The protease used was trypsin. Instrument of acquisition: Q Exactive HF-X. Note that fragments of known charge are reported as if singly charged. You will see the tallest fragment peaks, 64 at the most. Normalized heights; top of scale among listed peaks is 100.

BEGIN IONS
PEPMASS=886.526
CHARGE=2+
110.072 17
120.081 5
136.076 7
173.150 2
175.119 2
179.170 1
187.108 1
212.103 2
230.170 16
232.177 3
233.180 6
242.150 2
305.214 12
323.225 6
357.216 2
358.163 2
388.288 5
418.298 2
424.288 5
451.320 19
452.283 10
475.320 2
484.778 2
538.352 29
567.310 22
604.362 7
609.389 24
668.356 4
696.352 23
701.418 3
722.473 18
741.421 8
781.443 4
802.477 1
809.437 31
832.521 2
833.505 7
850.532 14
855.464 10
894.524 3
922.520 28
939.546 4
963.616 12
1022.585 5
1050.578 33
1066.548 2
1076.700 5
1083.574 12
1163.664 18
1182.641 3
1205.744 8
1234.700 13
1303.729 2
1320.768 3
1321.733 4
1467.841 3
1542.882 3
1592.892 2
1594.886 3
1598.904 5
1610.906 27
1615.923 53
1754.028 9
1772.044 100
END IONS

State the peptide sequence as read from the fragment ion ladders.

Precursor record: m/z 886.526 | charge 2+ | neutral mass 1771.037 Da.

y series, C-terminal residue first, counted from water plus a proton (19.018):
y1 451.320: +432.302 = K(+304.21)
y2 538.352: +87.032 = S
y3 609.389: +71.037 = A
y4 722.473: +113.084 = L/I
y5 850.532: +128.059 = Q
y6 963.616: +113.084 = L/I
y7 1076.700: +113.084 = L/I
y8 1205.744: +129.044 = E
y9 1320.768: +115.024 = D
Last y -> MH+ (whole peptide): 451.28 = F with the terminal +304.21

b-ion ladder, read starting at the N-terminus, from a single proton (1.007):
b1 452.283: +451.276 = F with the terminal +304.21
b2 567.310: +115.027 = D
b3 696.352: +129.042 = E
b4 809.437: +113.085 = L/I
b5 922.520: +113.083 = L/I
b6 1050.578: +128.058 = Q
b7 1163.664: +113.086 = L/I
b8 1234.700: +71.036 = A
b9 1321.733: +87.033 = S
From the last b ion up to MH+ less water: 432.30 = K(+304.21)

matched_peptide = (+304.21)-FDELLQLASK(+304.21); calculated_mass = 1771.038 Da. The steps do not tell L from I, so the letters chosen there are not shown by the ladders.

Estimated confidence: confident
What each peak is:
- 120.081: Imm-F
- 242.150: LQ internal
- 305.214: tag ion
- 358.163: DEL internal
- 424.288: a1
- 451.320: y1
- 452.283: b1
- 538.352: y2
- 567.310: b2
- 609.389: y3
- 668.356: a3
- 696.352: b3
- 722.473: y4
- 781.443: a4
- 809.437: b4
- 832.521: y5-H2O
- 833.505: y5-NH3
- 850.532: y5
- 894.524: a5
- 922.520: b5
- 963.616: y6
- 1022.585: a6
- 1050.578: b6
- 1076.700: y7
- 1163.664: b7
- 1205.744: y8
- 1234.700: b8
- 1303.729: b9-H2O
- 1320.768: y9
- 1321.733: b9
- 1772.044: parent